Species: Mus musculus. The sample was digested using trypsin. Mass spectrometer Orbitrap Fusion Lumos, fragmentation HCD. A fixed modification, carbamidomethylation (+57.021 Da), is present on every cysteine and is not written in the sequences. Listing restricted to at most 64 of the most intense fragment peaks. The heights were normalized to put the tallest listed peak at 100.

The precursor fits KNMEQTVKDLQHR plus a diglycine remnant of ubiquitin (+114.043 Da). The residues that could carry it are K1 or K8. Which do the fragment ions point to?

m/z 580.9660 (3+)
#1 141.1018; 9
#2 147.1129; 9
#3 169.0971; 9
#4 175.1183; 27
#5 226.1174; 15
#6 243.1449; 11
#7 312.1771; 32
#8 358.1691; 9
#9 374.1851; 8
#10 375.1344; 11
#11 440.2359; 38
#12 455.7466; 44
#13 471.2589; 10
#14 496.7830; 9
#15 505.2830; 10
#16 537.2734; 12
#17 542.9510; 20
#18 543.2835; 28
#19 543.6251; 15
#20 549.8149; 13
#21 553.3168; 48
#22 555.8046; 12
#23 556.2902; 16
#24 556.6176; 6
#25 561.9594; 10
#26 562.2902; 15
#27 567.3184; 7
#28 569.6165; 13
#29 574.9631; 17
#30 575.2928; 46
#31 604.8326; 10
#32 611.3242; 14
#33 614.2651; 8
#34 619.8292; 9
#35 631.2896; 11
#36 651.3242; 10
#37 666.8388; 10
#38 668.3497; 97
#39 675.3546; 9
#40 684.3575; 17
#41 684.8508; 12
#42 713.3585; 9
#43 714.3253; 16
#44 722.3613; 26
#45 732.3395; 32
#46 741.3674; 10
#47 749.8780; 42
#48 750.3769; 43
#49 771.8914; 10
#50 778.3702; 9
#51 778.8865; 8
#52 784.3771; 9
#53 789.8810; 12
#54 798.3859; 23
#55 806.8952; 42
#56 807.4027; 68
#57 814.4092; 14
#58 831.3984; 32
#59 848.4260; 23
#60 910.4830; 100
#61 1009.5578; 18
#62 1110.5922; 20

The ions y6++ at 455.7466, y12++ at 806.8952 and y6+ at 910.4830 fit K8 and not K1. The site is K8, that is, KNMEQTVK(+114.04)DLQHR.

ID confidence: very high
Annotation:
* 175.1183 = y1+ +R
* 312.1771 = y2+ +H
* 440.2359 = y3+ +Q
* 553.3168 = y4+ +L
* 668.3497 = y5+ +D
* 910.4830 = y6+ +K(+114.04)
* 455.7466 = y6++
* 1009.5578 = y7+ +V
* 505.2830 = y7++
* 1110.5922 = y8+ +T
* 555.8046 = y8++
* 619.8292 = y9++ +Q
* 684.3575 = y10++ +E
* 749.8780 = y11++ +M
* 806.8952 = y12++ +N
* 243.1449 = b2+ +KN
* 374.1851 = b3+ +M
* 631.2896 = b5+ +EQ
* 732.3395 = b6+ +T
* 831.3984 = b7+ +V
* 537.2734 = b8++ +K(+114.04)
* 651.3242 = b10++ +DL
* 611.3242 = y9-NH3++
* 675.3546 = y10-H2O++
* 741.3674 = y11-NH3++
* 798.3859 = y12-NH3++
* 226.1174 = b2-NH3+
* 614.2651 = b5-NH3+
* 714.3253 = b6-H2O+
* 574.9631 = precursor-H2O+++
* 575.2928 = precursor-NH3+++
* 358.1691 = int K(+114.04)D
* 375.1344 = int NME
* 471.2589 = int K(+114.04)DL
* 750.3769 = y11++ 13C
* 807.4027 = y12++ 13C